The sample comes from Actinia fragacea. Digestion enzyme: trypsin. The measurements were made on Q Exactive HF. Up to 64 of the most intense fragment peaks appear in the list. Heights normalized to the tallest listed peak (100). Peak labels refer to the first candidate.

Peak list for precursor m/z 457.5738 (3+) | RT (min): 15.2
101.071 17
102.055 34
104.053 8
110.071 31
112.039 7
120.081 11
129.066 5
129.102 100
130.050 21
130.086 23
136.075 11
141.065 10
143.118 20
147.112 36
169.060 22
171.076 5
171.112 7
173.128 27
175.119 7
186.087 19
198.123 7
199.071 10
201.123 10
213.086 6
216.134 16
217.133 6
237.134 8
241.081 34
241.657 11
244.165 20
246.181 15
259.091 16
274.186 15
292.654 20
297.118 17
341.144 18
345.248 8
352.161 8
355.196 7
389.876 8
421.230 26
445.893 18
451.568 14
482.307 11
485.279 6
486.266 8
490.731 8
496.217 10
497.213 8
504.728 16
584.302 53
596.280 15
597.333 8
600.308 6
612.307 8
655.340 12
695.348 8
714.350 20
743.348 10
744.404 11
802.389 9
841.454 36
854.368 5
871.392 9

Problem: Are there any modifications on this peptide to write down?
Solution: No modification to report.

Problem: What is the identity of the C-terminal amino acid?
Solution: The residue is lysine (K).

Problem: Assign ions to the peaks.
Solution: 147.112 y1; 246.181 y2; 345.248 y3; 173.128 y3(2+); 482.307 y4; 241.657 y4(2+); 597.333 y5; 744.404 y6; 841.454 y7; 421.230 y7(2+); 485.279 y8(2+); 129.102 y1-H2O; 130.086 y1-NH3; 169.060 b2-H2O; 297.118 b3-H2O; 871.392 b8-H2O; 504.728 b9-H2O(2+); 102.055 a1; 451.568 precursor-H2O(3+); 186.087 GQ internal; 198.123 SK-H2O internal; 216.134 SK internal; 237.134 HV internal; 352.161 DHV internal; 497.213 PFDH internal; 596.280 PFDHV internal; 695.348 PFDHVV internal; 101.071 imm(Q); 110.071 imm(H); 120.081 imm(F)

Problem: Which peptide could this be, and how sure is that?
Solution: EGQSKPFDHVVK
Conf.: 0.99

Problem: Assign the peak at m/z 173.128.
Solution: That peak, m/z 173.128, is y3(2+): the last 3 residues (VVK), charge 2+.

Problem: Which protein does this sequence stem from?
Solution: alanine transaminase (LOC116300404, A0A6P8ICA3, Actinia tenebrosa), residues 73 to 84.

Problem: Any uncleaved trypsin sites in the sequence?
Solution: No.

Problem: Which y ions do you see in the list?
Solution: y1, y2, y3, y4, y5, y6, y7 and y8.